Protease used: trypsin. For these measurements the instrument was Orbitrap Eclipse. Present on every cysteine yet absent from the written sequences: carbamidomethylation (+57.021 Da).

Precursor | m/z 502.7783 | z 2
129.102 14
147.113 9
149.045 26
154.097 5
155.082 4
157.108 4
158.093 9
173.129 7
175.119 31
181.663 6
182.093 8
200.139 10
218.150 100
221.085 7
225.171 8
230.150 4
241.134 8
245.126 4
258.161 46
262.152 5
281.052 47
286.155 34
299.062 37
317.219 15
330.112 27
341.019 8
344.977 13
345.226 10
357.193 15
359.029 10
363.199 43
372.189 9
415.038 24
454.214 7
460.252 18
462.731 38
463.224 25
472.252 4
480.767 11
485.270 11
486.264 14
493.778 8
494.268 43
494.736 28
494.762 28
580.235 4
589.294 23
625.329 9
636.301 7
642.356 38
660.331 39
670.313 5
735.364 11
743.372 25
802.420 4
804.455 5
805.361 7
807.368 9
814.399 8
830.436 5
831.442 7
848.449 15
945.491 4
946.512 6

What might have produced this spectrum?
RLVGTDTSR, 0.99

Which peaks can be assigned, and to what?
157.108 y_1-18
158.093 y_1-17
175.119 y_1
245.126 y_2-17
262.152 y_2
363.199 y_3
493.778 prec-18(2+)
494.268 prec-17(2+)
625.329 b_6-17
636.301 y_6
642.356 b_6
735.364 y_7
830.436 b_8
848.449 y_8
Further peaks fit a co-eluting peptide: QAM[Oxidation]AEDAVR [z=2] - y_3 345.226, y_4 460.252, y_5 589.294, y_6 660.331, y_7 807.368